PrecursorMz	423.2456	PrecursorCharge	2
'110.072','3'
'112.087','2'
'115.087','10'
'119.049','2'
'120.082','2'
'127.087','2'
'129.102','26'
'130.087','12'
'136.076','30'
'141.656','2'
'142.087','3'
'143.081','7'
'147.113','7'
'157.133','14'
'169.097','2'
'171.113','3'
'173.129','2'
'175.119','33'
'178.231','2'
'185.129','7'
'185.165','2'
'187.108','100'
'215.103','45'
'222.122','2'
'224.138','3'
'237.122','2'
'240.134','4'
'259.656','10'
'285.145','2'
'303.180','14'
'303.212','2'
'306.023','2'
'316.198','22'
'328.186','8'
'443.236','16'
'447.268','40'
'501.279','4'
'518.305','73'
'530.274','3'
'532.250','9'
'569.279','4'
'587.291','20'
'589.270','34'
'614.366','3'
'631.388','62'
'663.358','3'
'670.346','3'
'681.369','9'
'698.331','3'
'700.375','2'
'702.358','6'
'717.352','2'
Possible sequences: {"DVLAGSKR": "high"}
Modified residues: none
Calculated monoisotopic mass: 844.4767 Da
Precursor error: -0.0 ppm
Share of listed intensity explained: 62%
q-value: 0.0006
Order not fixed by the main ion series: D1-V2, G5-S6
Peaks accounted for: [(112.087, "imm R-NH3"), (157.133, "int(LA-CO)"), (175.119, "y1"), (185.129, "int(LA)"), (187.108, "a2"), (215.103, "b2"), (224.138, "y4++"), (259.656, "y5++"), (303.212, "y2"), (316.198, "y6++"), (328.186, "b3"), (447.268, "y4"), (501.279, "y5-NH3"), (518.305, "y5"), (614.366, "y6-NH3"), (631.388, "y6")]

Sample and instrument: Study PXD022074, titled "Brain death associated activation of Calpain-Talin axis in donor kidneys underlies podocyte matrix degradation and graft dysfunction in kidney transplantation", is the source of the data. Sample from Homo sapiens. Sample conditions: run type: fraction series; material: kidney cortex biopsy, pooled; fraction: gel slice 11. The protein sample was treated with trypsin for digestion. Instrument | Q Exactive HF.